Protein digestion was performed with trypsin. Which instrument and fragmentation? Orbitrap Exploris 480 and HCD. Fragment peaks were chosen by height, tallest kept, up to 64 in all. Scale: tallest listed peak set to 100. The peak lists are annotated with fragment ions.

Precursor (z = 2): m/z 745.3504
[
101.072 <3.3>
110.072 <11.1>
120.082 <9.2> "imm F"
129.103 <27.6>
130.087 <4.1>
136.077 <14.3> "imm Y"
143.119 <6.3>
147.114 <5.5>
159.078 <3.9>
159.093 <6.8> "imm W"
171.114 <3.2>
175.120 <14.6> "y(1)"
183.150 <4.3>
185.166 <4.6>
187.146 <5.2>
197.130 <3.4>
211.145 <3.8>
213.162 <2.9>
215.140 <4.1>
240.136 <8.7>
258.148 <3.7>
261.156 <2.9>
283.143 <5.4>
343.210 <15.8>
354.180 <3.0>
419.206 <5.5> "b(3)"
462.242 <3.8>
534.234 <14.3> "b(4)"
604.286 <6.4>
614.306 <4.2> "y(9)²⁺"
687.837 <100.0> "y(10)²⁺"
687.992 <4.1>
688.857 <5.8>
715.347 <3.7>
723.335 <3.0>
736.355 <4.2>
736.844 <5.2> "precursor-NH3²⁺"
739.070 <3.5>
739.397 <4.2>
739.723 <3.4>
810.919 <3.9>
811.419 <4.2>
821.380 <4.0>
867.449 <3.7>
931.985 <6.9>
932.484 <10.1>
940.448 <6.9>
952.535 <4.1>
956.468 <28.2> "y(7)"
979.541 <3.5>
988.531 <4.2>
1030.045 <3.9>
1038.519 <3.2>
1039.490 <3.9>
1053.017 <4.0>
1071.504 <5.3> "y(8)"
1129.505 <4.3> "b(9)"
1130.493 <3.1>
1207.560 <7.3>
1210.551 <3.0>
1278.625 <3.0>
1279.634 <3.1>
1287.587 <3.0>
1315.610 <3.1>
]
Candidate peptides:
- DFRDPAYYTWR | 99%
Calculated mass: 1488.6786 Da | Precursor error: +5.1 ppm | Cleavages seen: 6 of 10 | Cleavage: one end was not made by the enzyme | Order taken from the database: P5-T9